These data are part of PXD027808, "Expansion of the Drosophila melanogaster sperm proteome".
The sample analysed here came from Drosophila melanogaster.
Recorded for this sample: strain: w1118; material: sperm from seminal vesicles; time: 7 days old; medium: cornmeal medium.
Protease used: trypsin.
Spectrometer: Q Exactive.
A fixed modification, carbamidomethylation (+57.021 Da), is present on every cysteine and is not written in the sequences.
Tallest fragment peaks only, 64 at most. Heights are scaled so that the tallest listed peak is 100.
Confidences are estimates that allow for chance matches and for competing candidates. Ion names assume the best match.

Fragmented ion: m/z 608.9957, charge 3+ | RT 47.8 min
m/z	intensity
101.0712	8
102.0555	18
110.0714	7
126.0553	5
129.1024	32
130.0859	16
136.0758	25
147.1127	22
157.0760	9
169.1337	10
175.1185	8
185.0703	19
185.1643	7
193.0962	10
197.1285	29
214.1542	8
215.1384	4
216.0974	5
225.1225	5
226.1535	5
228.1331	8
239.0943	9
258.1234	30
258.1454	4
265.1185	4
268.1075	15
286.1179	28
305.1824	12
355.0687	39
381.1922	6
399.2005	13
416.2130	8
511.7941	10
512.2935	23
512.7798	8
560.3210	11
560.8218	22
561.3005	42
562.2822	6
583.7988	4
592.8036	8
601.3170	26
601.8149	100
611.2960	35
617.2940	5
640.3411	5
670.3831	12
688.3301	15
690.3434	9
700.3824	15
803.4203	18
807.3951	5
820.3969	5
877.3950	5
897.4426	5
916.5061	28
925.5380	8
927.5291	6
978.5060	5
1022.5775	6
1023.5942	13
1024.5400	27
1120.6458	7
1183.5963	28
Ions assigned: a1 (101.0712), E immonium (102.0555), y1-H2O (129.1024), y1-NH3 (130.0859), Y immonium (136.0758), y1 (147.1127), a2 (214.1542), b2-NH3 (225.1225), y2-H2O (258.1454), y9^2 (511.7941), y10^2 (560.3210), b5-H2O (617.2940), b6-H2O (688.3301), y6 (700.3824), y8 (925.5380), y9 (1022.5775)
Best candidate: QLETYAPPPKPVVEEK
Certainty: high, 90%
Molecular formula: C84H133N19O26
Backbone bonds with an ion: 5 of 15
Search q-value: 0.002
From protein: Titin (sls, Q9I7U4)
Position in protein: 2070-2085
Species: Drosophila melanogaster
Measured neutral mass: 1823.965 Da
Stretches of unproven order: Q1-A6, P9-K10, P11-E15